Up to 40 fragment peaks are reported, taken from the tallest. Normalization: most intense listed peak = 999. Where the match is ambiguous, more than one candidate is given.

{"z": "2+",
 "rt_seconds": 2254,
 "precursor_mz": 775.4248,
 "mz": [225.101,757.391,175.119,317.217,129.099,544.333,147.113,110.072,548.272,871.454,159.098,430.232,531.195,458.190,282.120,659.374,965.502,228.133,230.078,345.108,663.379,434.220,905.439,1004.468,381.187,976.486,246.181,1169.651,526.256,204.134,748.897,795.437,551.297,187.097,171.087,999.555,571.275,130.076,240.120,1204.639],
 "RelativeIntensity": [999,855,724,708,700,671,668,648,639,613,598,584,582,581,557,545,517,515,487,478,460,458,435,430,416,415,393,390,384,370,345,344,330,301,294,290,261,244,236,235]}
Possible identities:
#1 SHGVGIKPAEIDQAK: 90%
Modified residues: none; Formula: C67H112N20O22; Bond coverage: 7 of 14; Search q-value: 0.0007; Source protein: Protein transport protein sec16 (SEC16A, A0A8V1A7G0); Observed mass: 1548.835 Da; Residues the ladder does not order: S1-H2, G5-I6, P8-D12, Q13-A14
Fragment assignments: 110.07 (Imm-H), 147.11 (y1), 225.10 (b2), 282.12 (b3), 381.19 (b4), 526.26 (internal PAEID), 551.30 (b6), 663.38 (y13 2+), 871.45 (y8), 999.56 (y9), 1169.65 (y11), 1204.64 (b12)

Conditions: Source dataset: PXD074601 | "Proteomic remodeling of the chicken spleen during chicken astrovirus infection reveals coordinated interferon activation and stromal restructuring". The sample was taken from Gallus gallus. Peptides were generated by digestion with trypsin. Which instrument? Q Exactive.